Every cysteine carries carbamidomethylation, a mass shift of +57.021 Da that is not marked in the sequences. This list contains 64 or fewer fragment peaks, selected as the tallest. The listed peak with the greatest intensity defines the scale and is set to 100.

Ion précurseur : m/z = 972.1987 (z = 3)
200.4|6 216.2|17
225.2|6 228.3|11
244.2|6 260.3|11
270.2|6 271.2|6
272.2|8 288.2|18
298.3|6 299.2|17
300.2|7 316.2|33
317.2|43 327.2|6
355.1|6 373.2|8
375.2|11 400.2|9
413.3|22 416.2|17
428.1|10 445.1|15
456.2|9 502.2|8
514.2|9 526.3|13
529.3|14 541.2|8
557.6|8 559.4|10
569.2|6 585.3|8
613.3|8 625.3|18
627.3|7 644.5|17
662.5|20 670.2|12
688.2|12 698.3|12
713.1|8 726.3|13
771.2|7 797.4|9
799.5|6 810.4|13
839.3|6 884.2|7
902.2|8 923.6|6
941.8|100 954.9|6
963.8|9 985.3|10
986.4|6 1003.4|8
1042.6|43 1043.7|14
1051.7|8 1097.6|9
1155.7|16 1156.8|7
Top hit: QVFLNLVNNALTYTPEGGSVAINVKPR
Chance of being right: 90%
Mods: none; Elemental formula: C131H212N36O39; Theoretical neutral mass: 2913.5712 Da; Precursor error: +1.0 ppm; Share of listed intensity explained: 23%; Bonds covered: 10 of 26; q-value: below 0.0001; Protein match: Alkaline phosphatase synthesis sensor protein PhoR (phoR, P23545); Protein positions: 470-496; Organism: Bacillus subtilis; Order not shown by the fragments: Q1-V2, L4-N9, A10-Y13, P15-E16, G17-A21, N23-V24, P26-R27
Identified fragments:
| m/z | ion |
|---|---|
| 1042.6 | b9 |
| 662.5 | y13++ |
| 625.3 | y18+++ |
| 1043.7 | b9 isotope |
| 726.3 | y6 |
| 228.3 | b2 |
| 375.2 | b3 |
| 400.2 | y3 |
| 797.4 | y7 or b7-NH3 |
| 1097.6 | y11 |
| 272.2 | y2 |
| 585.3 | b5-NH3 |
| 613.3 | y5 |
| 713.1 | y14++ |

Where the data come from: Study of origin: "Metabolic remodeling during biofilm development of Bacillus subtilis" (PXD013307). The sample analysed here came from Bacillus subtilis subsp. subtilis NCIB 3610 = ATCC 6051 = DSM 10. Sample details: strain: NCIB 3610; material: pellicle biofilm cells; time: 32 h. Proteolytic enzyme: trypsin. The method of fragmentation was HCD. The fragment scans are low resolution (about ±0.5 m/z).